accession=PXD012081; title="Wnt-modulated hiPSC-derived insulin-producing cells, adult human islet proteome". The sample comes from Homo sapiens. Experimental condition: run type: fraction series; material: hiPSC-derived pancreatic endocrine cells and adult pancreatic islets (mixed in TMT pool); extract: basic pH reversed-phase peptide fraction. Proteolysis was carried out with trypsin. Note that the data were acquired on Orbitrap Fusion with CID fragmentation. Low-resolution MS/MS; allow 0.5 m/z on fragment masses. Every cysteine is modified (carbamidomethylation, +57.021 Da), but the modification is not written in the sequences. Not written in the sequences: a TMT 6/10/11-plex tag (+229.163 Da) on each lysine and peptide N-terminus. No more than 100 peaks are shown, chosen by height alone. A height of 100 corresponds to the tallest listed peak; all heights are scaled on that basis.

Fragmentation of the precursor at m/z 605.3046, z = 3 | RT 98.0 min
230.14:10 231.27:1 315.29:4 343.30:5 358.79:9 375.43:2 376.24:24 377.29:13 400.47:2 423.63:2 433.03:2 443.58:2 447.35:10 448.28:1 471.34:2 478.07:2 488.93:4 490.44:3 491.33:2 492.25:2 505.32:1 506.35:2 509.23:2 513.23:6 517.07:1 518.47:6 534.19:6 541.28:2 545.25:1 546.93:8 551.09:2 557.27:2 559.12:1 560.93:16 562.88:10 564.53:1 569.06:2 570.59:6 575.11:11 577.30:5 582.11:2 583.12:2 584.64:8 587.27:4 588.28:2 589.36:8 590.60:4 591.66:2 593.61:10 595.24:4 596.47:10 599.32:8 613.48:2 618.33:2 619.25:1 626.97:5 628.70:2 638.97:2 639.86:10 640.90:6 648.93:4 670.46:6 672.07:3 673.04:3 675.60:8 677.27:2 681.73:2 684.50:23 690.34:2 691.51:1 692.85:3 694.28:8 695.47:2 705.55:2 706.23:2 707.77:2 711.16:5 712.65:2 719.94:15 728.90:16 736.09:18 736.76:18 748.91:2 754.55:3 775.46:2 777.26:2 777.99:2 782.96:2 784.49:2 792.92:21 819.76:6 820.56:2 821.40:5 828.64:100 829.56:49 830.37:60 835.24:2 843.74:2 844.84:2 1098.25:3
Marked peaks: y1 at 376.24, b10++ at 684.50, y11++ at 736.76, b8++ at 560.93, b11++ at 719.94, y2 at 447.35, y4 at 694.28, y3 at 534.19, b1 at 343.30, y6++ at 488.93, a1 at 315.29, y10++ at 707.77, y4 M+1 at 695.47, y2 M+1 at 448.28
Rank 1: IGAFGYMECSAK and a sodium ion in place of a proton (+21.982 Da), position not fixed by the fragments
Certainty: fairly high
Other candidates: none
Precursor neutral mass: 1812.892 Da